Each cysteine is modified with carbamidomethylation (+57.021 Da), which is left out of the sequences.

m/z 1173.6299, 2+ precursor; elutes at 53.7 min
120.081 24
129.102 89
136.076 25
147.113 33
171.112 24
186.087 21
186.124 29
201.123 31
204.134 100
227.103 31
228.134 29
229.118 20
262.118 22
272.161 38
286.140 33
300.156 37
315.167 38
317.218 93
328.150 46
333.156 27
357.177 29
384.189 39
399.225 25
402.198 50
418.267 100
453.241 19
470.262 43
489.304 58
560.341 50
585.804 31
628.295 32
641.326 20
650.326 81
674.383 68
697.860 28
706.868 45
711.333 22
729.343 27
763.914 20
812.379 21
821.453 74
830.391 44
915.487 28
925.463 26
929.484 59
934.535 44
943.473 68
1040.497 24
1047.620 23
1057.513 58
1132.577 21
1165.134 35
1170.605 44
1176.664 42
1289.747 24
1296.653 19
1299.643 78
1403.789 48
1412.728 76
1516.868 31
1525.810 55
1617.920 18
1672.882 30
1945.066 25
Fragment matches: {"147.113": "y1", "204.134": "y2", "317.218": "y3", "418.267": "y4", "489.304": "y5", "560.341": "y6", "674.383": "y7", "821.453": "y8", "934.535": "y9", "1047.620": "y10", "1176.664": "y11", "1289.747": "y12", "1403.789": "y13", "1516.868": "y14", "1617.920": "y15", "1945.066": "y18", "315.167": "b3", "402.198": "b4", "628.295": "b6", "729.343": "b7", "830.391": "b8", "943.473": "b9", "1057.513": "b10", "1170.605": "b11", "585.804": "b11(2+)", "1299.643": "b12", "650.326": "b12(2+)", "1412.728": "b13", "706.868": "b13(2+)", "1525.810": "b14", "1672.882": "b15", "929.484": "b17(2+)", "129.102": "y1-18", "186.124": "y2-18", "384.189": "b4-18", "711.333": "b7-18", "812.379": "b8-18", "925.463": "b9-18", "1040.497": "b10-17", "641.326": "b12-18(2+)", "697.860": "b13-18(2+)", "171.112": "int(LG)", "186.087": "int(NA)", "227.103": "int(PE)", "228.134": "int(IN)", "262.118": "int(FN)", "272.161": "int(TLG)", "328.150": "int(PET)", "333.156": "int(FNA)", "357.177": "int(NLE)", "470.262": "int(INLE)", "120.081": "immonium F"}
Possible peptides: {"KADSPETTINLELLFNAATLGK": "99%"}
Chemical formula: C104H172N26O35
Calculated monoisotopic mass: 2345.2478 Da
Share of listed intensity explained: 88%
Backbone bonds with an ion: 18 of 21
Measured neutral mass: 2345.245 Da
Order taken from the database: K1-D3, P5-E6

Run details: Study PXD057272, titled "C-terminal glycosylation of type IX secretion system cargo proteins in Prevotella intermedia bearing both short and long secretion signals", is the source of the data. Source organism: Prevotella intermedia ATCC 25611 = DSM 20706. Recorded for this sample: strain: ATCC 25611; medium: brain-heart infusion and tryptic soy broth with hemin, vitamin K and cysteine; time: 24 h growth. Digestion protease: trypsin. Source instrument: Orbitrap Fusion Lumos.